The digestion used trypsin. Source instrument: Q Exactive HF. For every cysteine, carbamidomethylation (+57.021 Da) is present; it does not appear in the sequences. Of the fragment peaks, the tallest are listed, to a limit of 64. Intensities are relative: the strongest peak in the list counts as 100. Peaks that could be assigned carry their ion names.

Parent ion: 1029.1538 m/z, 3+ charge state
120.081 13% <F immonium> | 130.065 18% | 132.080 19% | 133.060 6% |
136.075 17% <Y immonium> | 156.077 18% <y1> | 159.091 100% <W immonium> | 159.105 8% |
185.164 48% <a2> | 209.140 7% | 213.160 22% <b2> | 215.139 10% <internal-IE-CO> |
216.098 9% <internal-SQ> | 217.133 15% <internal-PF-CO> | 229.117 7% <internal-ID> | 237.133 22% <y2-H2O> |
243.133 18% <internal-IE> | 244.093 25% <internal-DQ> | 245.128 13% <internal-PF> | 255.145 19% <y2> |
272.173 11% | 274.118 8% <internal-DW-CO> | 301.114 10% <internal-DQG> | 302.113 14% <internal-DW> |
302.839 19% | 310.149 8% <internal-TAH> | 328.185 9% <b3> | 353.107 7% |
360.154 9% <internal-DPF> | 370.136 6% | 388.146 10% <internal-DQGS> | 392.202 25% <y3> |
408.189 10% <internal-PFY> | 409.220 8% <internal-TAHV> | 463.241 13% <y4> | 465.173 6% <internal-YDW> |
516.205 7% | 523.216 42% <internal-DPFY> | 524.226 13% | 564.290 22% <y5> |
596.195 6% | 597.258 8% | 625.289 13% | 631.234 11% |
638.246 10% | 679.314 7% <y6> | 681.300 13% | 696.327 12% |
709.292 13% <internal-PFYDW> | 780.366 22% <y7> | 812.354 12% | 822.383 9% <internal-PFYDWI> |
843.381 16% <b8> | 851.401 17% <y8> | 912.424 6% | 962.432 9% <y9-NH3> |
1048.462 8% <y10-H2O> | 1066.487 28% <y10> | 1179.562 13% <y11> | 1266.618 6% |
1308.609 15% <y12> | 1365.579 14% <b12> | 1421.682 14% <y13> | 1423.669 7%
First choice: VIDQGSQDPFYDWIIELSQATDTAHVH (confident, 99%)
Calculated mass: 3084.4465 Da
Precursor mass error: -2.2 ppm
Cleavages seen: 16 of 26
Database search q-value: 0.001
Observed mass: 3084.440 Da